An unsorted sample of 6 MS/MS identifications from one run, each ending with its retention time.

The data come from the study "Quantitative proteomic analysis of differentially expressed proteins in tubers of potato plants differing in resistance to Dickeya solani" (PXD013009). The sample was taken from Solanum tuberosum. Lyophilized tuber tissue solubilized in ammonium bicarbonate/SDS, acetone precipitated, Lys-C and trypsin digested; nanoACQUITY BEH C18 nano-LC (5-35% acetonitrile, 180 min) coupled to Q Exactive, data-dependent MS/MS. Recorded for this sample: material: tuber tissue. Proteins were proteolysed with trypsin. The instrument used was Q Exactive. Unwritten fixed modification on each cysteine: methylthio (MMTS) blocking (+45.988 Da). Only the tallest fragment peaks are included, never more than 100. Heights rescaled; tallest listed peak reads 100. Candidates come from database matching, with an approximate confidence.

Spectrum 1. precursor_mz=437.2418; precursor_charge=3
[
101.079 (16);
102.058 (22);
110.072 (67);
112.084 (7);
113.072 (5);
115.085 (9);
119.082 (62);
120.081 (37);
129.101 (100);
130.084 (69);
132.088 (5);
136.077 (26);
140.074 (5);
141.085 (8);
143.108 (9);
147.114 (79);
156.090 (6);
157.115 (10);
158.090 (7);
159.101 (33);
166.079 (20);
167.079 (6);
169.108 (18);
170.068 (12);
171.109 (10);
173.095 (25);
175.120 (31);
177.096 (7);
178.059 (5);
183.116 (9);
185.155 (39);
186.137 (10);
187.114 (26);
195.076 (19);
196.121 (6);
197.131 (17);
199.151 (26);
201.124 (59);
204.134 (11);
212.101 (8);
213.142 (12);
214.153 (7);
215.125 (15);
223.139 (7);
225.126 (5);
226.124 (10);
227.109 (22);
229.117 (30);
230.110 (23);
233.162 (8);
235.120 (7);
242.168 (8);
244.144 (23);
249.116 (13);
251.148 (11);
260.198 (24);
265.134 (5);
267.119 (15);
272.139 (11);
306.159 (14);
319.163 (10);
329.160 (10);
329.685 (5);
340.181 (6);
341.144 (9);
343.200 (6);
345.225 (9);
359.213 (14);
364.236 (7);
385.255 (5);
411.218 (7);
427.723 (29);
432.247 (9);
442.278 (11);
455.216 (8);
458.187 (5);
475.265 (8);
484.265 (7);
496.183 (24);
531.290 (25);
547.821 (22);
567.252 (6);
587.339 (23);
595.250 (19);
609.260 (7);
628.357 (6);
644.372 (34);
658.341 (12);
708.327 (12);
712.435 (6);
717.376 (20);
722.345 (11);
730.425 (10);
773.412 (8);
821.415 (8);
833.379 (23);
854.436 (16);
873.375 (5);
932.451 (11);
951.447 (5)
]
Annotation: y(1) +K 147.11, y(2) +I 260.20, y(6) 717.38, y(7) +H 854.44, y(7) 2+ 427.72, y(8) 2+ +L 484.27, b(2) +TQ 230.11, b(3) +L 343.20, b(8) 951.45, y(1)-NH3 130.08, y(8)-H2O 2+ 475.27, b(2)-H2O 212.10, internal LLH 364.24, internal ENDV 458.19, internal HEND 496.18, immonium H 110.07
Matches:
1) TQLLHENDVIK, very strong
Eluted at 48.3 min

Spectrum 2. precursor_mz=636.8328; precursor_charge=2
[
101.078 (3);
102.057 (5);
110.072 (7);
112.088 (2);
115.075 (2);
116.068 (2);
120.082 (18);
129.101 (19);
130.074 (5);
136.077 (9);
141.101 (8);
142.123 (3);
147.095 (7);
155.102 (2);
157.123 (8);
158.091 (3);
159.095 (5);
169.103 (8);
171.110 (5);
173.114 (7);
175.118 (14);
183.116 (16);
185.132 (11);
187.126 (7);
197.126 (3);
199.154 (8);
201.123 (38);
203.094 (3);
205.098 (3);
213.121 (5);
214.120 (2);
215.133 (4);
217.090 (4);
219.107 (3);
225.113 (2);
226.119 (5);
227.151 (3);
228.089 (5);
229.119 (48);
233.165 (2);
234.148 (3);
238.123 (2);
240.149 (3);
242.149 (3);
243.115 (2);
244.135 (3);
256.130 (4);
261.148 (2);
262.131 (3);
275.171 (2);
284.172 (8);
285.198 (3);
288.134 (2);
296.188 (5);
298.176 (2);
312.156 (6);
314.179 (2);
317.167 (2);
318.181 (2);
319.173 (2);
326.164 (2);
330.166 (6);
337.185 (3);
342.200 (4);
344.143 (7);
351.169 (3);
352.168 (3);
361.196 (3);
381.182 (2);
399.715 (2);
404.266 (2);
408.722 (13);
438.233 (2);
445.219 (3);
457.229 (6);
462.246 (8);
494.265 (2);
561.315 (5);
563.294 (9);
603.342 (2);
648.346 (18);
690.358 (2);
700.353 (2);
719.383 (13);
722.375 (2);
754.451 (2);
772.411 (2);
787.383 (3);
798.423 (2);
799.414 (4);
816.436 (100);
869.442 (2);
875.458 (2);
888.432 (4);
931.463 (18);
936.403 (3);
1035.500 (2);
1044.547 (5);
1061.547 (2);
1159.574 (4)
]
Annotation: y(1) +R 175.12, y(2) +W 361.20, y(3) +T 462.25, y(4) +V 561.32, y(5) +S 648.35, y(6) +A 719.38, y(7) +P 816.44, y(7) 2+ 408.72, y(8) +D 931.46, y(9) +I 1044.55, y(10) +D 1159.57, b(2) +LD 229.12, b(3) +I 342.20, b(4) +D 457.23, y(1)-NH3 158.09, y(3)-NH3 445.22, y(7)-H2O 798.42, y(7)-NH3 799.41, y(7)-H2O 2+ 399.72, a(2) 201.12, internal PAS 256.13, internal TW 288.13, internal DID 344.14, immonium R-NH3 112.09
Matches:
1) LDIDPASVTWR, very strong
Apparently also in the isolation window: LTDLLQNAFTSHPQYR, 3+, precursor 635.33. Ions: b(3) 330.17, y(4) 563.29, y(5) 700.35, y(6) 787.38, y(7) 888.43, y(8) 1035.50
Eluted at 86.7 min

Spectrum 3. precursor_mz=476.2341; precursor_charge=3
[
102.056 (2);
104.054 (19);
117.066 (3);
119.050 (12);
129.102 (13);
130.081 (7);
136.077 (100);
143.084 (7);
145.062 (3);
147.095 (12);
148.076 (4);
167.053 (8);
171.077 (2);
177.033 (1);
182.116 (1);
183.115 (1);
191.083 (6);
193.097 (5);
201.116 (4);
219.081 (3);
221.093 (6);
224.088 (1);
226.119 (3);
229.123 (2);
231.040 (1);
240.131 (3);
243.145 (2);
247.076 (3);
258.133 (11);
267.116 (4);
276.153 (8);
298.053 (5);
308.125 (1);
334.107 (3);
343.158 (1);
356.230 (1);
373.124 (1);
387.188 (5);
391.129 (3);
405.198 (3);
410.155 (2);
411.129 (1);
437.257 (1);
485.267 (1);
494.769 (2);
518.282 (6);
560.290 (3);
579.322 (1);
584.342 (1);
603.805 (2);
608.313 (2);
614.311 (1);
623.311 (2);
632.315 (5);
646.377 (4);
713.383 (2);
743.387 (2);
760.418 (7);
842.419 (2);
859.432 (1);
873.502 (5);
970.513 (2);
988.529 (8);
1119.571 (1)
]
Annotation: y(2) +EK 276.15, y(3) +E 405.20, y(4) +L 518.28, y(5) +K 646.38, y(6) +N 760.42, y(7) +L 873.50, y(7) 2+ 437.26, y(8) +D 988.53, y(8) 2+ 494.77, y(9) +M 1119.57, y(9) 2+ 560.29, y(10) 2+ +S 603.81, y(11) 2+ +G 632.32, b(2) +YG 221.09, b(3) +S 308.13, y(1)-H2O 129.10, y(3)-H2O 387.19, y(6)-NH3 743.39, y(8)-H2O 970.51, y(11)-H2O 2+ 623.31, a(2) 193.10, internal GS-CO 117.07, internal GS 145.06, internal SM-CO 191.08, internal SM 219.08, internal NK 243.15, internal MD 247.08, internal SMD 334.11, internal LNK 356.23, internal GSMD 391.13, immonium E 102.06, immonium M 104.05, immonium Y 136.08
Matches:
1) YGSMDLNKLEEK, very strong
Eluted at 53.3 min

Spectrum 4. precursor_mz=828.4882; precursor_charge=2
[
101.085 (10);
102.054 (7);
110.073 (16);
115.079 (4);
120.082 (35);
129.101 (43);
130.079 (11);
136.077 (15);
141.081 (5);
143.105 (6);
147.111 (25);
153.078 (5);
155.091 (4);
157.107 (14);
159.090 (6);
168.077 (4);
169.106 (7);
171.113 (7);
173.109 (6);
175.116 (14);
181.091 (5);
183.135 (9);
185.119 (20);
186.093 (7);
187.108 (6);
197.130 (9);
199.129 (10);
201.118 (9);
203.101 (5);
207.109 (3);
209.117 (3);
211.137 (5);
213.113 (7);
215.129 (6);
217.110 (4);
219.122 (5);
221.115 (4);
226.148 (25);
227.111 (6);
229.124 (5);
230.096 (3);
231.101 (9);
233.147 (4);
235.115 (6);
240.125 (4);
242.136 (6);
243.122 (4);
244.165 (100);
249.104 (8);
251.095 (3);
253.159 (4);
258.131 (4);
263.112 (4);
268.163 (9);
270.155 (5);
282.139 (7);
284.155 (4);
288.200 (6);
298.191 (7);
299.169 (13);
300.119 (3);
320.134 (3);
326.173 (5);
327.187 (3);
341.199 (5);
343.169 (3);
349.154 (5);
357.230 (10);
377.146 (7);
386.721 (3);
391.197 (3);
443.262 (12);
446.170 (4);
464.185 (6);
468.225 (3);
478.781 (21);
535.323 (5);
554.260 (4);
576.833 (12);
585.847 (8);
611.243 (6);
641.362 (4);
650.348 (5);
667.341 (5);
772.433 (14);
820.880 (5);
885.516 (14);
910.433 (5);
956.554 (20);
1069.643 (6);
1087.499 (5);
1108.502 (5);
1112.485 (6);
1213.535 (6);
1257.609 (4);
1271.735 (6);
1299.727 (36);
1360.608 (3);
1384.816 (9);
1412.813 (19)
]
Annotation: y(1) +K 147.11, y(2) +P 244.17, b(8) 772.43, b(8) 2+ 386.72, b(9) +L 885.52, b(9) 2+ 443.26, b(10) +A 956.55, b(10) 2+ 478.78, b(11) +L 1069.64, b(11) 2+ 535.32, b(12) 2+ +T 585.85, b(13) +E 1299.73, b(14) +I 1412.81, y(1)-H2O 129.10, b(13)-H2O 2+ 641.36, a(13) 1271.74, a(14) 1384.82, immonium E 102.05
Matches:
1) RIVSSTGALALTEIPK, very strong
Eluted at 76.4 min

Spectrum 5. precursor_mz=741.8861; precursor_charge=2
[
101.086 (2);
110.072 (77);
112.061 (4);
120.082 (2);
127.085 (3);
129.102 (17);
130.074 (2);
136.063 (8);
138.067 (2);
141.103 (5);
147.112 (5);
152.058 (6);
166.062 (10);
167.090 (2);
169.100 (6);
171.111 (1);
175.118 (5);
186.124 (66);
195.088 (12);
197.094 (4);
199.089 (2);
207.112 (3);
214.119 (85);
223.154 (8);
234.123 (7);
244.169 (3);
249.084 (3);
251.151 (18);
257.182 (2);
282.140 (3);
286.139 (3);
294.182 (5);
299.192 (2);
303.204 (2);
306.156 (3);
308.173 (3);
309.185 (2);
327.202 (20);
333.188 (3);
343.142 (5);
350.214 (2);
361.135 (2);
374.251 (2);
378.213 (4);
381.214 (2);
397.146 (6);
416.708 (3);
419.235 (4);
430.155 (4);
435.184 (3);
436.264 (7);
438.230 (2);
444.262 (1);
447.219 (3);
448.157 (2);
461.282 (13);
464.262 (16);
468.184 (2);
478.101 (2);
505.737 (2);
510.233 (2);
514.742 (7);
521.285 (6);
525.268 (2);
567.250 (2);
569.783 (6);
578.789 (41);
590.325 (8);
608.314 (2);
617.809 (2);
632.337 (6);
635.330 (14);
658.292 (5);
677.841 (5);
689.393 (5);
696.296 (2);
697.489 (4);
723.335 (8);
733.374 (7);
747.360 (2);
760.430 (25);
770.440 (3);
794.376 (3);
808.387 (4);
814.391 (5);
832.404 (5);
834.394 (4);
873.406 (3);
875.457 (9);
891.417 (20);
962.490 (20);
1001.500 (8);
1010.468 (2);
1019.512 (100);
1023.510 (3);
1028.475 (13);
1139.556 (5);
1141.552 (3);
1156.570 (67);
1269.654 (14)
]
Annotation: y(1) +K 147.11, y(3) +AR 374.25, y(4) +S 461.28, y(5) +E 590.33, y(6) +V 689.39, y(7) +A 760.43, y(8) +D 875.46, y(8) 2+ 438.23, y(9) +S 962.49, y(10) +G 1019.51, y(11) +H 1156.57, y(11) 2+ 578.79, y(12) +I 1269.65, y(12) 2+ 635.33, b(2) +NV 214.12, b(3) +I 327.20, b(4) +H 464.26, b(5) +G 521.29, b(6) +S 608.31, b(7) +D 723.34, b(8) +A 794.38, y(1)-H2O 129.10, y(10)-H2O 1001.50, y(11)-H2O 2+ 569.78, b(2)-NH3 197.09, a(2) 186.12, a(4) 436.26, p-NH3 2+ 733.37, internal AV 171.11, internal HG 195.09, internal IH-CO 223.15, internal IH 251.15, internal DAV 286.14, internal IHG 308.17, internal HGSD 397.15, immonium H 110.07
Matches:
1) NVIHGSDAVESARK, very strong
Eluted at 24.2 min

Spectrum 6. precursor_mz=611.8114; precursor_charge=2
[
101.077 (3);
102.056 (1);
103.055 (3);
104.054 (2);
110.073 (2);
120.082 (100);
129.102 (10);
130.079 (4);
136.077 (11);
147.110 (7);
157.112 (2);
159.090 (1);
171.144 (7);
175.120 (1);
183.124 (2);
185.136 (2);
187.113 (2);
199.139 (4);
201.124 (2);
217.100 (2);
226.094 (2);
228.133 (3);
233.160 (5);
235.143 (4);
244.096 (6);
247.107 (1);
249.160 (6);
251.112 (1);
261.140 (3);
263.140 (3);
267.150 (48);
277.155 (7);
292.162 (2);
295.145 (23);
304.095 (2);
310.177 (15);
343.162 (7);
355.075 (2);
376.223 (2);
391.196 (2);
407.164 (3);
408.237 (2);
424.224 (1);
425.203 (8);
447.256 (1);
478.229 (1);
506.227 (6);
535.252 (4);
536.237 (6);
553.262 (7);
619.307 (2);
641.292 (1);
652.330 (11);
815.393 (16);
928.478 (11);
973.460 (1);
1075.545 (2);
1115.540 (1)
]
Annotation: y(2) +YK 310.18, y(3) +D 425.20, y(4) +Q 553.26, y(5) +V 652.33, y(6) +Y 815.39, y(7) +I 928.48, y(8) +F 1075.55, b(2) +FF 295.15, y(1)-H2O 129.10, y(4)-H2O 535.25, y(4)-NH3 536.24, a(2) 267.15, internal VQ 228.13, internal YV-CO 235.14, internal IY-CO 249.16, internal YV 263.14, internal IY 277.16, internal VQD 343.16, internal IYV 376.22, internal YVQ 391.20, internal FIY 424.22, internal YVQD 506.23, immonium F 120.08, immonium Y 136.08
Matches:
1) FFIYVQDYK, very strong
Eluted at 86.8 min